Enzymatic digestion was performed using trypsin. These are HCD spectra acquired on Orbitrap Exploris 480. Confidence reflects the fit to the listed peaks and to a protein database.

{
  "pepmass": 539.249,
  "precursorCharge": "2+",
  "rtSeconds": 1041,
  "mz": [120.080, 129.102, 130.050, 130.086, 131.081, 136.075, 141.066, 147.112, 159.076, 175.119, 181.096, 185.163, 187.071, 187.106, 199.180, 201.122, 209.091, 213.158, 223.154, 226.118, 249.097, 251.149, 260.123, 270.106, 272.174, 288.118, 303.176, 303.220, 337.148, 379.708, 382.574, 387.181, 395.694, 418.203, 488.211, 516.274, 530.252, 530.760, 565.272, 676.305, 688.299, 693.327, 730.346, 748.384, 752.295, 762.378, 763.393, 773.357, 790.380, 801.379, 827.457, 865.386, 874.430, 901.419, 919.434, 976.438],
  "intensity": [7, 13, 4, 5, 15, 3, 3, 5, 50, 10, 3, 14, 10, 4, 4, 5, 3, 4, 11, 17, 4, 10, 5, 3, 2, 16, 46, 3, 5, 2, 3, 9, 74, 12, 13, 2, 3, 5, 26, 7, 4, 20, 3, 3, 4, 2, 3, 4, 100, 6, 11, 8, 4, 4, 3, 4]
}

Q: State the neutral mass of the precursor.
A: By the relation M = (m/z − 1.00728) × 2, M is 1076.483 Da.

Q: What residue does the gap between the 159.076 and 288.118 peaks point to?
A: The gap equals 129.042 and corresponds to glutamate (E), which has a residue mass of 129.043.

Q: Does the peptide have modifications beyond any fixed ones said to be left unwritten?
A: No, there is none to report.

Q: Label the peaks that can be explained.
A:
y1 +R: 175.119
y2 +Q: 303.176
y3 +D: 418.203
y4 +F: 565.272
y5 +Q: 693.327
y6 +P: 790.380
y6(2+): 395.694
y8 +GE: 976.438
b2 +TG: 159.076
b3 +E: 288.118
y5-NH3: 676.305
y6-NH3: 773.357
y6-NH3(2+): 387.181
y7-H2O: 901.419
b2-H2O: 141.066
b3-H2O: 270.106
a2: 131.081
a3: 260.123
int(GE): 187.071
int(PQ): 226.118
int(PQFD): 488.211
F immonium: 120.080

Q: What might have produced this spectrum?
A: TGEPQFDQR (almost certain)

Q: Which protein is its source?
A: Uncharacterized protein T27F2.1 (T27F2.1, Q22836), residues 407 to 415.

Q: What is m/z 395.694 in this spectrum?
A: m/z 395.694 is due to y6(2+), that is, the last 6 residues (PQFDQR), charge 2+.